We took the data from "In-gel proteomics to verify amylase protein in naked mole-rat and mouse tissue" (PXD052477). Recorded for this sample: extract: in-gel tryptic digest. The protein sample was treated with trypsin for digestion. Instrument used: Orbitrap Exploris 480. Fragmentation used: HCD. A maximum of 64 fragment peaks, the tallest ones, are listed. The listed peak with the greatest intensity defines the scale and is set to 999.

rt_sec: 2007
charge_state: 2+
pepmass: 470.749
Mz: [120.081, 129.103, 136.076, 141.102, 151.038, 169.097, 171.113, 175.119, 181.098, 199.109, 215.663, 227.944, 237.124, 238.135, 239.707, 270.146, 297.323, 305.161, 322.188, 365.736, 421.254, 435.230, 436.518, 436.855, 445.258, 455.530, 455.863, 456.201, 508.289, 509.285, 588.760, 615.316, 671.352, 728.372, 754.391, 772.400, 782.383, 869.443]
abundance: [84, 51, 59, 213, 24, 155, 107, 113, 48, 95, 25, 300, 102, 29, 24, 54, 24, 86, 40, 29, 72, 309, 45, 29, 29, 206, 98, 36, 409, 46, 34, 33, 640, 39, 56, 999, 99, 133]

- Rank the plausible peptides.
  APTYSVFR
Reliability: 99%
Also possible: none

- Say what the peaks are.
  y1 175.119, y2 322.188, y3 421.254, y4 508.289, y5 671.352, y6 772.400, y7++ 435.230, b2 169.097, b3 270.146, y2-NH3 305.161, y6-H2O 754.391, a2 141.102, PT-CO internal 171.113, PT-H2O internal 181.098, PT internal 199.109, immonium F 120.081, immonium Y 136.076

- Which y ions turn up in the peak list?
  y1, y2, y3, y4, y5, y6 and y7.

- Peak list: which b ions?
  b2 and b3.

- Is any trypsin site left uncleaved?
  Missed cleavages: none.